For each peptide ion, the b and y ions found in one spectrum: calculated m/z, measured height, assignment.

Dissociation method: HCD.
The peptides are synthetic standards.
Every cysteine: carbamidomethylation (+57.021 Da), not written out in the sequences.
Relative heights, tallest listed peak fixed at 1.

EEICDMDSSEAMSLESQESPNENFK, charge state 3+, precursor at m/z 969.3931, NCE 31
147.113 [0.64] [y1]
259.092 [0.46] [b2]
294.181 [0.19] [y2]
372.177 [0.40] [b3]
408.224 [0.24] [y3]
537.267 [0.15] [y4]
647.234 [0.09] [b5]
651.310 [0.10] [y5]
654.789 [0.04] [y11^2]
711.331 [0.07] [y12^2]
748.362 [1.00] [y6]
754.847 [0.36] [y13^2]
778.275 [0.12] [b6]
835.394 [0.83] [y7]
964.437 [0.35] [y8]
980.334 [0.16] [b8]
1067.366 [0.10] [b9]
1179.528 [0.37] [y10]
1196.408 [0.03] [b10]
1267.445 [0.36] [b11]
1308.570 [0.29] [y11]
1421.654 [0.07] [y12]
1508.686 [0.30] [y13]

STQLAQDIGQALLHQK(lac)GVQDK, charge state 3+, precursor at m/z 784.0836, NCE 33
147.113 [0.80] [y1]
189.087 [0.22] [b2]
262.140 [0.51] [y2]
317.146 [0.55] [b3]
390.198 [0.23] [y3]
430.230 [0.33] [b4]
489.267 [0.10] [y4]
501.267 [0.53] [b5]
546.288 [0.29] [y5]
718.896 [0.12] [y12^2]
738.894 [0.11] [b14^2]
746.404 [0.33] [y6]
747.407 [0.61] [y13^2]
803.949 [0.51] [y14^2]
857.436 [0.18] [b8]
861.463 [0.64] [y15^2]
874.463 [0.37] [y7]
914.458 [0.15] [b9]
925.492 [0.21] [y16^2]
961.010 [0.97] [y17^2]
1011.522 [1.00] [y8]
1017.553 [0.29] [y18^2]
1124.606 [0.83] [y9]
1237.690 [0.38] [y10]
1308.727 [0.31] [y11]
1436.786 [0.11] [y12]
1493.807 [0.41] [y13]

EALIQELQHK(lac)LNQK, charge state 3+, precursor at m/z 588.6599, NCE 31
147.113 [0.48] [y1]
201.087 [0.69] [b2]
275.171 [0.14] [y2]
314.171 [0.24] [b3]
389.214 [0.32] [y3]
420.240 [0.14] [y6^2]
484.270 [0.29] [y7^2]
502.298 [0.24] [y4]
531.783 [0.07] [b9^2]
540.812 [0.24] [y8^2]
555.314 [0.11] [b5]
605.333 [0.57] [y9^2]
669.362 [1.00] [y10^2]
684.356 [0.09] [b6]
702.414 [0.27] [y5]
725.904 [0.69] [y11^2]
782.446 [0.15] [y12^2]
797.440 [0.01] [b7]
809.433 [0.04] [b13^2]
817.965 [0.04] [y13^2]
839.473 [0.23] [y6]
925.499 [0.01] [b8]
967.532 [0.15] [y7]
1080.616 [0.11] [y8]
1209.659 [0.15] [y9]
1337.717 [0.02] [y10]

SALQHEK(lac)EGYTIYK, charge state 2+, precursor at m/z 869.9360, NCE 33
147.113 [0.49] [y1]
159.076 [0.14] [b2]
272.160 [0.16] [b3]
310.176 [1.00] [y2]
423.260 [0.15] [y3]
524.308 [0.14] [y4]
537.278 [0.23] [b5]
537.279 [0.23] [y8^2]
658.810 [0.19] [b11^2]
666.321 [0.33] [b6]
670.330 [0.34] [y10^2]
734.359 [0.07] [y11^2]
744.393 [0.17] [y6]
790.901 [0.12] [y12^2]
866.437 [0.22] [b7]
873.435 [0.15] [y7]
995.479 [0.36] [b8]
1052.501 [0.29] [b9]
1073.551 [0.31] [y8]
1202.594 [0.32] [y9]
1215.564 [0.23] [b10]
1316.612 [0.23] [b11]
1339.653 [0.48] [y10]
1429.696 [0.06] [b12]
1467.711 [0.08] [y11]

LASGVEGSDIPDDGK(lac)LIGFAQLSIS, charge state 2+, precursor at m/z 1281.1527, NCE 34
272.160 [0.40] [b3]
428.250 [0.48] [b5]
816.373 [1.00] [b9]
929.457 [0.87] [b10]
1313.586 [0.28] [b14]
1626.786 [0.35] [b16]

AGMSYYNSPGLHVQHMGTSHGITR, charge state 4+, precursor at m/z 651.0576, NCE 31
129.066 [0.17] [b2]
175.119 [0.45] [y1]
260.106 [0.20] [b3]
292.169 [0.17] [y5^2]
335.685 [0.02] [y6^2]
347.138 [0.17] [b4]
386.209 [0.13] [y7^2]
389.251 [0.01] [y3]
414.720 [0.06] [y8^2]
446.272 [0.18] [y4]
480.240 [0.22] [y9^2]
487.577 [0.18] [y13^3]
510.202 [0.12] [b5]
544.279 [0.10] [y15^3]
548.253 [0.03] [b15^3]
548.769 [0.25] [y10^2]
576.630 [0.50] [y16^3]
583.331 [0.19] [y5]
605.641 [0.32] [y17^3]
643.655 [0.16] [y18^3]
662.333 [0.20] [y12^2]
670.363 [0.11] [y6]
673.265 [0.02] [b6]
698.010 [0.41] [y19^3]
730.862 [0.42] [y13^2]
753.346 [0.01] [b14^2]
771.411 [0.07] [y7]
776.021 [0.05] [b22^3]
781.375 [0.12] [y21^3]
787.308 [0.01] [b7]
787.404 [0.07] [y14^2]
815.915 [0.21] [y15^2]
828.432 [0.49] [y8]
864.442 [1.00] [y16^2]
887.395 [0.01] [b16^2]
907.958 [0.35] [y17^2]
959.473 [0.10] [y9]
964.979 [0.49] [y18^2]
971.393 [0.02] [b9]
1028.414 [0.01] [b10]
1046.511 [0.08] [y19^2]
1096.532 [0.13] [y10]
1171.558 [0.01] [y21^2]
1224.590 [0.04] [y11]
1323.659 [0.08] [y12]
1460.718 [0.02] [y13]

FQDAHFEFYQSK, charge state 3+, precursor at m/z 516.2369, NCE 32
147.113 [0.88] [y1]
234.145 [1.00] [y2]
276.134 [0.29] [b2]
300.132 [0.15] [b5^2]
336.671 [0.01] [y5^2]
362.203 [0.27] [y3]
391.161 [0.12] [b3]
438.188 [0.01] [b7^2]
474.727 [0.01] [y7^2]
525.267 [0.41] [y4]
543.256 [0.64] [y8^2]
578.775 [0.35] [y9^2]
599.257 [0.17] [b5]
636.288 [0.58] [y10^2]
672.335 [0.65] [y5]
700.318 [0.12] [y11^2]
746.326 [0.01] [b6]
801.378 [0.46] [y6]
875.368 [0.07] [b7]
948.446 [0.61] [y7]
1022.437 [0.12] [b8]
1085.505 [0.11] [y8]
1156.542 [0.01] [y9]
1185.500 [0.04] [b9]